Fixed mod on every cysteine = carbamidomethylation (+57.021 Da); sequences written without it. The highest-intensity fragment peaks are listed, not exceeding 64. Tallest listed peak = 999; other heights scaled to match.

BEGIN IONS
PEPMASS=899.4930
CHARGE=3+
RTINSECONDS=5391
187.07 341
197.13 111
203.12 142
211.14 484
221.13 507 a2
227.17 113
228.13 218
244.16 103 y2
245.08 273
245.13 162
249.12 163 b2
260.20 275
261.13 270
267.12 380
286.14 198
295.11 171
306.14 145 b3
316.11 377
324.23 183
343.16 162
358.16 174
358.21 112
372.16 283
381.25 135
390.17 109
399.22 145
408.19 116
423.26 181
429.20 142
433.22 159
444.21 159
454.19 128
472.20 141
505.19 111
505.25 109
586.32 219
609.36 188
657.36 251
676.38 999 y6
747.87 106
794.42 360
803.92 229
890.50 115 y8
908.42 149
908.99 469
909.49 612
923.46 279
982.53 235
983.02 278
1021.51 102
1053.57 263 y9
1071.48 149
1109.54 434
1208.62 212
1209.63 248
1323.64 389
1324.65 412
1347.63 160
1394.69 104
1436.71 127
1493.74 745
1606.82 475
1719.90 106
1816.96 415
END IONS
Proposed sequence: TFGAEVLLLLTDVDGVYTLPPTHPK 90%
Modified residues: none
Elemental formula: C126H198N28O37
Theoretical neutral mass: 2695.4473 Da
Mass error: +3.7 ppm
Cleavages seen: 6 of 24
From protein: Aspartate/glutamate/uridylate kinase domain-containing protein (PTTT1_LOCUS31644, A0A8J9S9K7)
Position in protein: 93-117
Order not shown by the fragments: T1-F2, A4-V16, T18-L19, P20-H23, P24-K25
Apparently also in the isolation window: GVADEIM[Oxidation]FPILGLDVWEHAYYLK/3 at m/z 899.12, with b3 228.13, y2 260.20, y3 423.26, b5 472.20, y4 586.32, y5 657.36, y6 794.42, y7 923.46, y8 1109.54, y9 1208.62, y10 1323.64, y12 1493.74, y13 1606.82, y14 1719.90, y15 1816.96

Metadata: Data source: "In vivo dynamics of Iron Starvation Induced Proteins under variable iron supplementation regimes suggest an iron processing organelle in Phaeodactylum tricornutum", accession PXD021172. Sample organism: Phaeodactylum tricornutum. Sample conditions: material: cells. Cleavage enzyme: trypsin. Instrument = Q Exactive Plus.